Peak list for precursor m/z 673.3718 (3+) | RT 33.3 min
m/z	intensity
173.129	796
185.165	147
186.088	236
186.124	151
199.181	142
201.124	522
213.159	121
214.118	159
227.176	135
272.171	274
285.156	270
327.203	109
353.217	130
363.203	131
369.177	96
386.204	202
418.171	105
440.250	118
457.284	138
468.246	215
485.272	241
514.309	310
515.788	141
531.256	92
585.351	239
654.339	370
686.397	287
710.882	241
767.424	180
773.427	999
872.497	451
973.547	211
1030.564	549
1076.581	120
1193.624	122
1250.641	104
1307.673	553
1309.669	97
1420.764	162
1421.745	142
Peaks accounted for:
- 173.129: a2
- 185.165: internal-VI-CO
- 186.088: internal-AN
- 186.124: internal-GK
- 199.181: internal-IL-CO
- 201.124: b2
- 213.159: internal-VI
- 214.118: internal-NV
- 227.176: internal-IL
- 272.171: y2
- 285.156: internal-ANV
- 327.203: internal-NVI
- 369.177: b4-NH3
- 386.204: b4
- 457.284: y4
- 468.246: b5-NH3
- 485.272: b5
- 514.309: y5
- 515.788: y11 2+
- 585.351: y6
- 654.339: y14 2+
- 686.397: y7
- 710.882: y15 2+
- 767.424: y16 2+
- 773.427: y8
- 872.497: y9
- 973.547: y10
- 1030.564: y11
- 1193.624: y12
- 1250.641: y13
- 1307.673: y14
- 1420.764: y15
Leading candidate: SLANVILGGYGTVSTAGGKPR, probability 0.99
PTMs: none
Chemical formula: C88H148N26O28
Mass error: -1.0 ppm
Explained intensity: 90%
From protein: NAD(P) transhydrogenase, mitochondrial (M513_09753, A0A085N4Z7)
Position in protein: 926-946
Measured neutral mass: 2017.094 Da
Order taken from the database: S1-L2, A3-N4, G18-K19, P20-R21

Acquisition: The sample is from Trichuris suis. The proteins underwent trypsin digestion. The mass spectrometer used for acquisition was Q Exactive.